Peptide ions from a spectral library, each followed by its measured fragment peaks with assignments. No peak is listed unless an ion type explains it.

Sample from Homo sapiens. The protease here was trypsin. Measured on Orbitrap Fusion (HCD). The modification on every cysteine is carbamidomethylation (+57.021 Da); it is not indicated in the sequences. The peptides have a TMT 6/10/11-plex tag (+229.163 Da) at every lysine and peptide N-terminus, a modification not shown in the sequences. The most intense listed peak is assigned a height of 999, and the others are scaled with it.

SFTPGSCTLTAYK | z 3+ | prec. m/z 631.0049
133.042 : 129 imm C(cam)
145.097 : 109 TA-CO internal
155.081 : 116 PG internal
173.092 : 79 TA internal
230.170 : 665 tag ion
242.114 : 128 PGS internal
317.202 : 92 b1
376.275 : 566 y1
464.270 : 244 b2
537.323 : 115 a3
539.337 : 796 y2
547.307 : 114 b3-H2O
565.317 : 999 b3
610.376 : 426 y3
711.424 : 513 y4
719.395 : 279 b5
778.429 : 121 a6
788.416 : 104 b6-H2O
806.420 : 261 b6
824.498 : 85 y5
966.456 : 82 b7
1049.490 : 106 b8-H2O
1067.497 : 88 b8
Reliability: 99%